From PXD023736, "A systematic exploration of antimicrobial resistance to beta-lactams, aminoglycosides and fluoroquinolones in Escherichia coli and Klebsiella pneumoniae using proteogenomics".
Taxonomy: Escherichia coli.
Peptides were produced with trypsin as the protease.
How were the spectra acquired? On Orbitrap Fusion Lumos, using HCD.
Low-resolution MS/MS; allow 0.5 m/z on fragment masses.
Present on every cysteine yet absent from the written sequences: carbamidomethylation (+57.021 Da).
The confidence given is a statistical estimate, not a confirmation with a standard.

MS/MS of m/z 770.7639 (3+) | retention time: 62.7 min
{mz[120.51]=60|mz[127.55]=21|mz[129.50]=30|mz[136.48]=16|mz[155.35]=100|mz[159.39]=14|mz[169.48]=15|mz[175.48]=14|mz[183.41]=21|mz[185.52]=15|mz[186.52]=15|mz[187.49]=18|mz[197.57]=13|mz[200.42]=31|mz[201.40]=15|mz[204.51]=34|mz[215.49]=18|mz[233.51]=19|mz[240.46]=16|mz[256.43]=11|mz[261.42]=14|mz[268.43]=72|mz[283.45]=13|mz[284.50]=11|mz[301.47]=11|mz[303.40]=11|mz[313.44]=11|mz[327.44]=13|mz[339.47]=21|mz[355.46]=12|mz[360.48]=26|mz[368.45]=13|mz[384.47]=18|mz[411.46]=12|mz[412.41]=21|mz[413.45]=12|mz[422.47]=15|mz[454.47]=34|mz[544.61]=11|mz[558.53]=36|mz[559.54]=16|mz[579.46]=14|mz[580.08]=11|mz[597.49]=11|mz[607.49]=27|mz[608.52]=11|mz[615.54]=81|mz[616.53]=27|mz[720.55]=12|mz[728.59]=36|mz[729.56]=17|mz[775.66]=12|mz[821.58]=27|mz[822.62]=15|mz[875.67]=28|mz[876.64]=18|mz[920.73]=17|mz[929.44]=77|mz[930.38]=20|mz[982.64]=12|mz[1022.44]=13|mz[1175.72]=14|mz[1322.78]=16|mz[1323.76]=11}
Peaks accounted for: 204.51 y2 | 303.40 y3 | 360.48 y4 | 558.53 y6 | 615.54 y7 | 728.59 y8 | 875.67 y9 | 929.44 y18 2+ | 1022.44 y20 2+ | 155.35 b2 | 268.43 b3 | 339.47 b4 | 454.47 b5 | 821.58 b8 | 411.46 b8 2+ | 1175.72 b12 | 1322.78 b13 | 240.46 a3 | 120.51 Imm-F | 559.54 y6 isotope | 616.53 y7 isotope | 729.56 y8 isotope | 822.62 b8 isotope | 876.64 y9 isotope | 1323.76 b13 isotope
Peptide candidates:
  [Delta:H(2)C(2)]-AGLADPNRPIGSFLFLGPTGVGK - 0.85
Mods: an acetaldehyde adduct on the N-terminus; Monoisotopic mass: 2309.2532 Da; Precursor error: +7.2 ppm; Intensity explained: 57%; Source protein: Chaperone protein ClpB (clpB, P63285); Residues: 589-611; Organism: Escherichia coli; Residues whose order the peaks leave open: A1-G2, P6-R8, P9-S12, P18-T19, G22-K23